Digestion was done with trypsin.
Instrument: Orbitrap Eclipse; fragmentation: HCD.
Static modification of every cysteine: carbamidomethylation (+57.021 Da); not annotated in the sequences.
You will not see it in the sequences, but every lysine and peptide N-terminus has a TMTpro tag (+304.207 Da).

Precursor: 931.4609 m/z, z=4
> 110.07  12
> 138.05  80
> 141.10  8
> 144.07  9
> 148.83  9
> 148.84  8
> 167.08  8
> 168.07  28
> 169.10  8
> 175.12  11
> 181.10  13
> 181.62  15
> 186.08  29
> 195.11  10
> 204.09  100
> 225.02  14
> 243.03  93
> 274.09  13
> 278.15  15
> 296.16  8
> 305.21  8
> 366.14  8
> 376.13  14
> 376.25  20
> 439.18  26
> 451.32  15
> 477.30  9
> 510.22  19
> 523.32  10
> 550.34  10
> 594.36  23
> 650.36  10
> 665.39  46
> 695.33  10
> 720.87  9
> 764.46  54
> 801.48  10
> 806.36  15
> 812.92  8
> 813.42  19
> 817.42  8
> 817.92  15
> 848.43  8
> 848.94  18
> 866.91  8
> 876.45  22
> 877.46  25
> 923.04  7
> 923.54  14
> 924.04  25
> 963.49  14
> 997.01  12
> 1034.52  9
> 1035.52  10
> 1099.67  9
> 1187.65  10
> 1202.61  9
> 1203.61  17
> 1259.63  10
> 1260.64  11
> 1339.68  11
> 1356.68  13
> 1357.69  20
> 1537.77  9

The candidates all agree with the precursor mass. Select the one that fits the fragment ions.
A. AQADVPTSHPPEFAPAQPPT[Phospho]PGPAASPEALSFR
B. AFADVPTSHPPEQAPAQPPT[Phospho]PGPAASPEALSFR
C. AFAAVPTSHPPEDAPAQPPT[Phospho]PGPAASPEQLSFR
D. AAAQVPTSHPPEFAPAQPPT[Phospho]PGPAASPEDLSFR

Final answer: C, AFAAVPTSHPPEDAPAQPPT[Phospho]PGPAASPEQLSFR. Ion types: b and y; matched: 3 for A, 5 for B, 15 for C and 2 for D.

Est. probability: 0.95
Peak annotations: 110.07 [H immonium]; 175.12 [y1+]; 305.21 [tag ion]; 376.13 [internal-PPT[Phospho]]; 376.25 [b1+]; 439.18 [internal-PPED]; 510.22 [internal-PPEDA]; 523.32 [b2+]; 594.36 [b3+]; 650.36 [y5+]; 665.39 [b4+]; 764.46 [b5+]; 812.92 [b13++]; 817.42 [y16-H3PO4++]; 817.92 [y16-H3PO4++ isotope]; 848.43 [b14++]; 876.45 [y7+]; 877.46 [y7+ isotope]; 963.49 [y8+]; 1034.52 [y9+]; 1035.52 [y9+ isotope]; 1202.61 [y11+]; 1259.63 [y12+]; 1260.64 [b23-H3PO4++]; 1356.68 [y13+]; 1357.69 [y13+ isotope]